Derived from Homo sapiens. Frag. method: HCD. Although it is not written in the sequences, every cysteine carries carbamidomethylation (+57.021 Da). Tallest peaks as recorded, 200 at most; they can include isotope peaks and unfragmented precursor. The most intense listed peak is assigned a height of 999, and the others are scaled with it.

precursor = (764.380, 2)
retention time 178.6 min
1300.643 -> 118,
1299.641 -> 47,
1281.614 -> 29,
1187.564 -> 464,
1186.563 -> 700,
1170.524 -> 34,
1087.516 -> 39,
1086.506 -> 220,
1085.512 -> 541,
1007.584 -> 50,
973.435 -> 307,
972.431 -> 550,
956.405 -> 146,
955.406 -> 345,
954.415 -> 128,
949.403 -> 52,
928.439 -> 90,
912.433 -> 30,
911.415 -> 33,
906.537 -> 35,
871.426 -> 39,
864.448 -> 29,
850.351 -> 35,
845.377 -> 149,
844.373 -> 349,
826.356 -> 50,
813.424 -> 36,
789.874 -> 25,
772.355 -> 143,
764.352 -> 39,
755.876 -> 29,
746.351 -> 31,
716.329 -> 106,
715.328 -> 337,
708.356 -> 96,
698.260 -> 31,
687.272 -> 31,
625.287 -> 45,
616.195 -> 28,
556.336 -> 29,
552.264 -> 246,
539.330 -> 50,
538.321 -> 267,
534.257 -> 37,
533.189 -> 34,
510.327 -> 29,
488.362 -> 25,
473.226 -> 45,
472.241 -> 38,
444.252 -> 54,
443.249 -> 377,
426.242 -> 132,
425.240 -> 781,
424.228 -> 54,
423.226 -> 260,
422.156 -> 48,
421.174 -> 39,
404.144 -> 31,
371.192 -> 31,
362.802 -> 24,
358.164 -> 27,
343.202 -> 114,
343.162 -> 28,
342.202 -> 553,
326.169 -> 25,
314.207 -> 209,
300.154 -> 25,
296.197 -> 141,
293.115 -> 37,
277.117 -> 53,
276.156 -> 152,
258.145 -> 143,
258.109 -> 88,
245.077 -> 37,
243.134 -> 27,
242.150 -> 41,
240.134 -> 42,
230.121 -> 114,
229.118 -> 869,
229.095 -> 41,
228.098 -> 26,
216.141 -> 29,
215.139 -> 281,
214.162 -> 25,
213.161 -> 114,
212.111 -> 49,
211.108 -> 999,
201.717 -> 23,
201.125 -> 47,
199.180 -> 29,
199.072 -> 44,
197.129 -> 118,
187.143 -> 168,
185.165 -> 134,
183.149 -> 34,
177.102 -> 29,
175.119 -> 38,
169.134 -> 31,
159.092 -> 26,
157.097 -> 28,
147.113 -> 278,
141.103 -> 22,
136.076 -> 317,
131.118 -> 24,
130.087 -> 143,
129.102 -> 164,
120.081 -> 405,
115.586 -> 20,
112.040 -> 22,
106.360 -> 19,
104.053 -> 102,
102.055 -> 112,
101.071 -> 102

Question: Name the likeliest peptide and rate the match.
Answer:
  [+42.0106]-SVLTLQEYEFEK: 0.99

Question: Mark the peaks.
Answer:
101.07,immonium Q
102.06,a1
120.08,immonium F
129.10,y1-18
130.09,y1-17
136.08,immonium Y
147.11,y1
185.17,internal-VL-28
187.14,internal-LT-28
197.13,internal-LT-18
201.13,a2
211.11,b2-18
212.11,b2-18 isotope
213.16,internal-VL
214.16,internal-VL isotope
215.14,internal-LT
216.14,internal-LT isotope
229.12,b2
230.12,b2 isotope
242.15,internal-LQ
258.11,internal-QE
258.15,y2-18
276.16,y2
277.12,internal-EF
293.12,internal-EY
314.21,a3
342.20,b3
343.20,b3 isotope
371.19,internal-LQE
404.14,internal-EYE-18
421.17,internal-QEY
422.16,internal-EYE
423.23,y3
424.23,y3 isotope
425.24,b4-18
426.24,b4-18 isotope
443.25,b4
444.25,b4 isotope
472.24,internal-TLQE
534.26,y4-18
538.32,b5-18
539.33,b5-18 isotope
552.26,y4
556.34,b5
715.33,y5
716.33,y5 isotope
755.88,precursor-17^2+
826.36,y6-18
844.37,y6
845.38,y6 isotope
954.42,y7-18
955.41,y7-17
956.41,y7-17 isotope
972.43,y7
973.44,y7 isotope
1085.51,y8
1086.51,y8 isotope
1087.52,y8 2nd isotope
1186.56,y9
1187.56,y9 isotope
1299.64,y10

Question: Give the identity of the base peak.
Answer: The peak at m/z 211.108 comes from b2-18, that is, the first 2 residues (SV), charge 1+ after loss of water.

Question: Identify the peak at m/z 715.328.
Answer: Peak m/z 715.328 -> y5: the last 5 residues (YEFEK), charge 1+.

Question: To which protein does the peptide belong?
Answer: Very long chain fatty acid elongase 6 (ELOVL6, Q9H5J4), residues 4 to 15.

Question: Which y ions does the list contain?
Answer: y1, y2, y3, y4, y5, y6, y7, y8, y9 and y10.